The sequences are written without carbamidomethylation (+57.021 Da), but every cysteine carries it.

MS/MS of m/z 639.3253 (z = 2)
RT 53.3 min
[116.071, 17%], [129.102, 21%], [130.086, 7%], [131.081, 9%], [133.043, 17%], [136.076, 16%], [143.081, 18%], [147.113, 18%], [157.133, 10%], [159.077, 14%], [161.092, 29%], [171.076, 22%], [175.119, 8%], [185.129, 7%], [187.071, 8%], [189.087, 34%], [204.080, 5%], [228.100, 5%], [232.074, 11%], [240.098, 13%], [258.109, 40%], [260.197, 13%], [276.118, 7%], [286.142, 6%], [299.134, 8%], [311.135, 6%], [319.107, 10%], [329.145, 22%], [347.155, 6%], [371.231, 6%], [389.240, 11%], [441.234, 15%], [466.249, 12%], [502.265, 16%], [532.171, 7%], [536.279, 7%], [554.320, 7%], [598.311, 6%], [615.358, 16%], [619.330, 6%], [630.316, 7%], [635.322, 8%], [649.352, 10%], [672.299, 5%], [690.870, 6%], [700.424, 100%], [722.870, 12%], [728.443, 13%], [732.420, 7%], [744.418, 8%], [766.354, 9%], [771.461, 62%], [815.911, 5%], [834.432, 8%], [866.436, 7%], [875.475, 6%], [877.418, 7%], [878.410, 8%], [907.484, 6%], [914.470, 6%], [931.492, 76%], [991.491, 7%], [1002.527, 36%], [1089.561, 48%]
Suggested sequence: STSACAPTIEIK, probability 99%
PTMs: only the fixed ones
Chemical formula: C53H92N14O20S
Theoretical neutral mass: 1276.6333 Da
Explained intensity: 69%
Bonds covered: 8 of 11
Order not fixed by the main ion series: S1-T2, P7-I9
What each peak is:
m/z 147.113: y1
m/z 260.197: y2
m/z 389.240: y3
m/z 700.424: y6
m/z 771.461: y7
m/z 931.492: y8
m/z 466.249: y8²⁺
m/z 1002.527: y9
m/z 1089.561: y10
m/z 189.087: b2
m/z 276.118: b3
m/z 347.155: b4
m/z 129.102: y1-H2O
m/z 130.086: y1-NH3
m/z 371.231: y3-H2O
m/z 914.470: y8-NH3
m/z 536.279: y10-H2O²⁺
m/z 171.076: b2-H2O
m/z 258.109: b3-H2O
m/z 329.145: b4-H2O
m/z 161.092: a2
m/z 630.316: prec-H2O²⁺
m/z 131.081: internal SA-CO
m/z 159.077: internal SA
m/z 204.080: internal AC-CO
m/z 232.074: internal AC
m/z 319.107: internal SAC
m/z 441.234: internal PTIE
m/z 554.320: internal PTIEI
m/z 133.043: imm(C(cam))

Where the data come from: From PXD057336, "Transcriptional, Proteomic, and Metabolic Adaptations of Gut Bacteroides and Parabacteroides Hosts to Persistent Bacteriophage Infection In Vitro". The proteins underwent trypsin digestion. Acquired on Orbitrap Exploris 480 with HCD.